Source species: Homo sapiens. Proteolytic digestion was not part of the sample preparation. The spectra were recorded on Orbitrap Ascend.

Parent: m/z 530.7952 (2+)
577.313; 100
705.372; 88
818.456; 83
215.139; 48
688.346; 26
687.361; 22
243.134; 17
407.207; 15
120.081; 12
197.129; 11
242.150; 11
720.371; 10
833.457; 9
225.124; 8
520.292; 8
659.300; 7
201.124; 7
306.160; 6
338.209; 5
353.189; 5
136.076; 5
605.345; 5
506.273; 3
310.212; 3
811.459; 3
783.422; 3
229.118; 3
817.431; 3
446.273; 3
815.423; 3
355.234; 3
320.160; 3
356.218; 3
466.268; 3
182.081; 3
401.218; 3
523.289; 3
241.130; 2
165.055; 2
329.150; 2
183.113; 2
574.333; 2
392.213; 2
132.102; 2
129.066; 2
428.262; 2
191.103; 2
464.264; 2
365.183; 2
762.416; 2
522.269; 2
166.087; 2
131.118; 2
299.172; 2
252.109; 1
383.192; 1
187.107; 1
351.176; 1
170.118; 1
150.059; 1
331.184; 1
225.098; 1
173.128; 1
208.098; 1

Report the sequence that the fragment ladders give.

Neutral precursor mass: 1059.576 Da, from m/z 530.7952 at charge 2+.

Starting from water plus a proton (19.018), the y series reads from the C-terminus:
y1 150.059: +131.041 = M
y2 306.160: +156.101 = R
y3 407.207: +101.047 = T
y4 520.292: +113.085 = L/I
y5 577.313: +57.021 = G
y6 705.372: +128.059 = Q
y7 818.456: +113.084 = L/I
Remainder from the last y ion to MH+: 242.13 = a gap consistent with E + L/I, or K + N

The b series is read from the N-terminus and starts from a proton (1.007):
b2 243.134: +242.127 = a gap consistent with E + L/I, or K + N
b3 356.218: +113.084 = L/I

Reading, N- to C-terminus: {242.127}LQGLTRM (unresolved stretches are given as masses). L stands for leucine or isoleucine, which have the same mass.

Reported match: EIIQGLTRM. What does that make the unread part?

242.127 = EI (calculated 242.127)
Its calculated mass is 1059.575 Da, and the precursor gives 1059.576.

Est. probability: 99%
Explained peaks:
- 150.059: y1+
- 215.139: a2+
- 225.124: b2-H2O+
- 242.150: int(IQ)
- 243.134: b2+
- 299.172: int(IQG)
- 306.160: y2+
- 338.209: b3-H2O+
- 353.189: y6++
- 355.234: int(IIQ)
- 356.218: b3+
- 401.218: y7-NH3++
- 407.207: y3+
- 428.262: int(GLTR)
- 520.292: y4+
- 523.289: b5-H2O+
- 577.313: y5+
- 687.361: y6-H2O+
- 688.346: y6-NH3+
- 705.372: y6+
- 818.456: y7+